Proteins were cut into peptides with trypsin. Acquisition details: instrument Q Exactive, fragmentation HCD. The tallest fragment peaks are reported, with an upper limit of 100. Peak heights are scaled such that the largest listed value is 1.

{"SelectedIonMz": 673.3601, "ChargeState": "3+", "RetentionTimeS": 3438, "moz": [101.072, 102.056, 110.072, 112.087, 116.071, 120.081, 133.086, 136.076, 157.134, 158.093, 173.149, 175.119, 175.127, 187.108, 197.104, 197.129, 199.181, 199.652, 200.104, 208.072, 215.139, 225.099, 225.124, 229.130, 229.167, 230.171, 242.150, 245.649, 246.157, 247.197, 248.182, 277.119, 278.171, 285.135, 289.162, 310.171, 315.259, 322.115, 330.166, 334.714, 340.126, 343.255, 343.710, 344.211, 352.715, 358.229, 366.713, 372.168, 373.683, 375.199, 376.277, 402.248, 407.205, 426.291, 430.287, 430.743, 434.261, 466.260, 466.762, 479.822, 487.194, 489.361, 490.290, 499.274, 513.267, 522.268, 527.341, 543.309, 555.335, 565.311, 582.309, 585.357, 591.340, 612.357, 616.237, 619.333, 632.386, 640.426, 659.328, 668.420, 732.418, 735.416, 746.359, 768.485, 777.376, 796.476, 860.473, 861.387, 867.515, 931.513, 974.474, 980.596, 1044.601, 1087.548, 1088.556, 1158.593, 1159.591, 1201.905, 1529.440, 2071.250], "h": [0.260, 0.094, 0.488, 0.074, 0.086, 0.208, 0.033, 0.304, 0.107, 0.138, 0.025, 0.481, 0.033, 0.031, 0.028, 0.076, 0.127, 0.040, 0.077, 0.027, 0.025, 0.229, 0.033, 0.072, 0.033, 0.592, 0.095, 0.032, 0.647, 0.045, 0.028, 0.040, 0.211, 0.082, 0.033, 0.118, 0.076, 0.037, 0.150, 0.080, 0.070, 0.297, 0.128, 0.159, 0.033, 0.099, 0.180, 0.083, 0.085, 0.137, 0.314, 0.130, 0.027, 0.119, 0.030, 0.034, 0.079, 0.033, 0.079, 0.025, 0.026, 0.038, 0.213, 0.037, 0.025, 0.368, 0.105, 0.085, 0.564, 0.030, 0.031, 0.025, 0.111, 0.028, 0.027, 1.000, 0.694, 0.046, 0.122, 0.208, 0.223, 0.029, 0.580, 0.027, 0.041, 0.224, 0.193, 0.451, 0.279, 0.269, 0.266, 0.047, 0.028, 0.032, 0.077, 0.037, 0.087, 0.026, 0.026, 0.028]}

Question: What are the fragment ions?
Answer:
101.07,imm(Q)
102.06,imm(E)
110.07,imm(H)
112.09,imm(R-NH3)
120.08,imm(F)
158.09,y1-NH3+
175.12,y1+
197.10,int(SH-CO)
200.10,int(QA)
225.10,int(SH)
229.13,y2-NH3+
230.17,intact tag
242.15,int(LQ)
246.16,y2+
277.12,int(FE)
285.14,int(HF)
315.26,a1+
322.12,int(DSH-H2O)
330.17,y5++
340.13,int(DSH)
343.26,b1+
372.17,int(SHF)
373.68,y6++
375.20,y3+
426.29,b2-CH4SO+
487.19,int(DSHF)
490.29,b2+
522.27,y4+
555.34,b3-CH4SO+
591.34,a3+
619.33,b3+
659.33,y5+
668.42,b4-CH4SO+
732.42,b4+
746.36,y6+
796.48,b5-CH4SO+
860.47,b5+
861.39,y7+
867.52,b6-CH4SO+
931.51,b6+
974.47,y8+
980.60,b7-CH4SO+
1044.60,b7+
1087.55,y9+
1158.59,y10+

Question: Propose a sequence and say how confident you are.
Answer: [+229.1629]-LM[+15.9949]ELQALIDSHFEAR [confident, 99%]

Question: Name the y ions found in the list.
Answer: y1, y2, y3, y4, y5, y6, y7, y8, y9 and y10.